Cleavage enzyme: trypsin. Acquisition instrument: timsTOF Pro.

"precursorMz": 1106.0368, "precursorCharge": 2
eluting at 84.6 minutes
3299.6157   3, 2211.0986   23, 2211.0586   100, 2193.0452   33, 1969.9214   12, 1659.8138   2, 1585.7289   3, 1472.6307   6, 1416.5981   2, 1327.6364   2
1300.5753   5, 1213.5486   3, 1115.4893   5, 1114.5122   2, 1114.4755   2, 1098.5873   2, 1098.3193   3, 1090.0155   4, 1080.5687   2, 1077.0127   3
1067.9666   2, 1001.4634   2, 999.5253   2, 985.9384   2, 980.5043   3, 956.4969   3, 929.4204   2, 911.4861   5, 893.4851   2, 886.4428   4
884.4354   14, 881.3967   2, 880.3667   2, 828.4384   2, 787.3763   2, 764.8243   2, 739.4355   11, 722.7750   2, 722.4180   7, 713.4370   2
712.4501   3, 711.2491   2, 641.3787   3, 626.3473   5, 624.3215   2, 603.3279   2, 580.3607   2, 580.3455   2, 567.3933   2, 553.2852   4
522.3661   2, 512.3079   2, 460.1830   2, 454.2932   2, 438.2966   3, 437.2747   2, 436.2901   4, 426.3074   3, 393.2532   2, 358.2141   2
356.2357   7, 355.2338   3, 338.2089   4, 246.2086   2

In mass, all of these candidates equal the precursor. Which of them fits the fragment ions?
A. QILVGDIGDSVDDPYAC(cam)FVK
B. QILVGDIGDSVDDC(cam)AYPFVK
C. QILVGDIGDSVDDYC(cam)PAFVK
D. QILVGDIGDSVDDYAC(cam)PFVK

Result: A, QILVGDIGDSVDDPYAC(cam)FVK.

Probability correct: 99%
Peaks accounted for: b3-NH3 = 338.2089 | b3 = 355.2338 | y3 = 393.2532 | b4-H2O = 436.2901 | b4-NH3 = 437.2747 | y4 = 553.2852 | y5 = 624.3215 | b6 = 626.3473 | b7-NH3 = 722.4180 | b7 = 739.4355 | y6 = 787.3763 | y7 = 884.4354 | b9-H2O = 893.4851 | b9 = 911.4861 | b10-H2O = 980.5043 | b11-NH3 = 1080.5687 | y9 = 1114.4755 | y10 = 1213.5486 | y11 = 1300.5753 | b13 = 1327.6364 | y13 = 1472.6307 | y14 = 1585.7289 | y18 = 1969.9214 | prec = 2211.0586